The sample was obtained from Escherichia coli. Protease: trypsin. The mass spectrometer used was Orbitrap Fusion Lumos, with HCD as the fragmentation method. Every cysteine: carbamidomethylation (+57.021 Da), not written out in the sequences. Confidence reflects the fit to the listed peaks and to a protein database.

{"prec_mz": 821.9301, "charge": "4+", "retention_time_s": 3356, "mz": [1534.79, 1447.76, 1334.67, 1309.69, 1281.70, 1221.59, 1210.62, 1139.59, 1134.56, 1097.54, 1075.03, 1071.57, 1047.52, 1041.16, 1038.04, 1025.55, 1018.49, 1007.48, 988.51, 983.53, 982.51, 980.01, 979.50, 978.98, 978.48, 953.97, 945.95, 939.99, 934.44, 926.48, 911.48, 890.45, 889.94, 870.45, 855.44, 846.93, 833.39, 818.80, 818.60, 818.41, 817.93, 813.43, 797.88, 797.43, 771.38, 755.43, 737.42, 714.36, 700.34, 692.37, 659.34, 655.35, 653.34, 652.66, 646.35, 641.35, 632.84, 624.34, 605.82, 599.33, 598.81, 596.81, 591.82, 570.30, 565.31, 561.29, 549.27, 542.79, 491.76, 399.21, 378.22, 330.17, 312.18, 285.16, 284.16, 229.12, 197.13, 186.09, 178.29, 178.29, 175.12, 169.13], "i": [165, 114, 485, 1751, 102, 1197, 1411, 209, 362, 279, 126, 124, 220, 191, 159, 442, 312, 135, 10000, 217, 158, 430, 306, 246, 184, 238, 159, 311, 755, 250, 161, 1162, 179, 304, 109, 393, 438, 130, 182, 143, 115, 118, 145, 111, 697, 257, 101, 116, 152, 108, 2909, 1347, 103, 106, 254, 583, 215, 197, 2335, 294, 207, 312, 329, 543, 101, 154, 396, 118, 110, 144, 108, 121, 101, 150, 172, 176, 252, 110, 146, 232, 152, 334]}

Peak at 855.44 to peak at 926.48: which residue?
Spacing 71.04 -> alanine (A), residue mass 71.04.

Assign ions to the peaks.
175.12 -> y1 | 312.18 -> y2 | 399.21 -> y3 | 599.33 -> y5 | 714.36 -> y6 | 771.38 -> y7 | 934.44 -> y8 | 1047.52 -> y9 | 1134.56 -> y10 | 1221.59 -> y11 | 1334.67 -> y12 | 1447.76 -> y13 | 1534.79 -> y14 | 846.93 -> y16^2 | 890.45 -> y17^2 | 939.99 -> y18^2 | 988.51 -> y19^2 | 659.34 -> y19^3 | 1038.04 -> y20^2 | 692.37 -> y20^3 | 229.12 -> b2 | 330.17 -> b3 | 855.44 -> b7 | 926.48 -> b8 | 1025.55 -> b9 | 1139.59 -> b10 | 570.30 -> b10^2 | 1210.62 -> b11 | 605.82 -> b11^2 | 1309.69 -> b12 | 655.35 -> b12^2 | 979.50 -> y19-H2O^2 | 980.01 -> y19-NH3^2 | 561.29 -> b10-H2O^2 | 596.81 -> b11-H2O^2 | 646.35 -> b12-H2O^2 | 1281.70 -> a12 | 169.13 -> int(VP-CO) | 186.09 -> int(NA) | 197.13 -> int(VP) | 284.16 -> int(PVS) | 285.16 -> int(AVN)

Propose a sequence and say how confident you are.
- LDTFIQHAVNAVPVSGTSLISSLYGDSLSHR (high)

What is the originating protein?
Transcriptional repressor PaaX (paaX, P76086), residues 4 to 34.

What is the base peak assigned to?
The ion observed at m/z 988.51 is y19^2. It represents the last 19 residues (PVSGTSLISSLYGDSLSHR), charge 2+.

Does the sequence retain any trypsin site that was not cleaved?
Count: 0.